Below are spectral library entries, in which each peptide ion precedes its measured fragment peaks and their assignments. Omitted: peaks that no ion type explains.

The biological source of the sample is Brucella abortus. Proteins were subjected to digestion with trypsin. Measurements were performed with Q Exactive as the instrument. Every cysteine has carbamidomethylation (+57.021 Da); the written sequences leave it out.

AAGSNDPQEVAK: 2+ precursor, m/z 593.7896
130.087	7 "y1-NH3"
143.082	26 "b2"
145.061	6 "int GS"
147.113	12 "y1"
202.083	6 "int SN"
218.150	21 "y2"
226.119	9 "int PQ"
230.078	6 "int ND"
287.134	5 "b4"
336.190	5 "y6^2"
374.130	8 "int GSND"
446.262	13 "y4"
470.191	4 "int DPQE"
525.270	6 "int PQEVA"
574.319	5 "y5"
671.374	100 "y6"
786.400	19 "y7"
900.444	17 "y8"
987.481	8 "y9"
1044.499	28 "y10"
Confidence in the match: firm, 99%

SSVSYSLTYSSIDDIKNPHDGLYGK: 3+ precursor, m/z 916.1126
136.076	33 "imm. Y"
175.072	18 "b2"
187.109	16 "y2-NH3"
223.109	15 "int SY-CO"
251.103	12 "int SY"
256.129	76 "b3-H2O"
274.142	12 "b3"
343.163	38 "b4-H2O"
361.173	18 "b4"
367.196	12 "y3"
537.304	51 "y5"
789.380	14 "y7"
836.423	16 "y15^2"
879.924	38 "y16^2"
886.441	100 "y8"
961.466	17 "y17^2"
961.969	29 "y17^2 M+1"
1000.482	36 "y9"
1011.990	43 "y18^2"
1012.501	62 "y18^2 M+1"
1068.539	14 "y19^2"
1112.053	55 "y20^2"
1128.577	44 "y10"
1193.591	32 "y21^2"
1228.594	18 "y22-NH3^2"
1237.098	33 "y22^2"
1241.674	16 "y11"
1356.693	12 "y12"
1357.702	13 "y12 M+1"
1471.702	31 "y13"
Confidence in the match: firm, 99%

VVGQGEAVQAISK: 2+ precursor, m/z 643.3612
147.113	6 "y1"
171.150	100 "a2"
186.088	18 "int GQ"
199.145	47 "b2"
234.145	24 "y2"
285.156	9 "int VGQ"
347.231	10 "y3"
370.211	6 "int AVQA"
418.267	18 "y4"
506.776	10 "y10-H2O^2"
529.298	7 "y5-NH3"
546.326	22 "y5"
645.393	21 "y6"
716.433	30 "y7"
845.472	13 "y8"
902.497	72 "y9"
1070.543	10 "y11-NH3"
1087.576	81 "y11"
Confidence in the match: firm, 99%

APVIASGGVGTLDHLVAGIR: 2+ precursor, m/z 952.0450
141.103	12 "a2"
197.128	15 "int PV"
268.166	57 "b3"
310.212	19 "int PVI"
345.224	13 "y3"
381.251	43 "b4"
416.262	19 "y4"
452.286	18 "b5"
515.329	12 "y5"
726.402	13 "y15^2"
765.472	66 "y7"
818.458	38 "y17^2"
993.583	13 "y9"
1151.664	95 "y11"
1307.760	14 "y13"
1308.770	15 "y13 M+1"
1364.779	60 "y14"
1451.790	100 "y15"
1522.849	89 "y16"
1635.912	35 "y17"
Confidence in the match: firm, 99%

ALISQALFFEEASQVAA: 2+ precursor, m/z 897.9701
120.081	20 "imm. F"
157.134	30 "a2"
161.093	21 "y2"
185.129	58 "b2"
287.136	31 "int SQA"
298.213	100 "b3"
330.131	23 "int EEA"
385.244	12 "b4"
386.204	23 "int ASQV"
400.220	20 "int ISQA"
406.162	25 "int FEE"
513.304	32 "b5"
553.231	18 "int FFEE"
566.329	22 "b6-H2O"
567.322	12 "b6-NH3"
584.344	68 "b6"
697.431	44 "b7"
844.499	38 "b8"
991.559	22 "b9"
1120.594	24 "b10"
Confidence in the match: firm, 99%

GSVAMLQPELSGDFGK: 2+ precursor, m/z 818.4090
175.090	2 "int AM-CO"
203.085	6 "int AM"
204.134	4 "y2"
226.120	19 "b3-H2O"
227.103	4 "int PE"
242.150	5 "int LQ"
244.129	14 "b3"
297.156	5 "b4-H2O"
302.153	3 "int VAM"
315.167	19 "b4"
340.186	4 "int PEL"
351.203	10 "y3"
373.187	4 "int MLQ"
446.207	8 "b5"
523.250	9 "y5"
531.297	4 "a6"
541.282	8 "b6-H2O"
559.290	4 "b6"
599.270	12 "int PELSGD"
610.285	15 "y6"
723.364	8 "y7"
852.404	5 "y8"
931.450	6 "y9-H2O"
949.465	100 "y9"
1059.505	7 "y10-H2O"
1060.499	26 "y10-NH3"
1077.520	8 "y10"
1190.606	17 "y11"
1321.635	9 "y12"
Confidence in the match: firm, 99%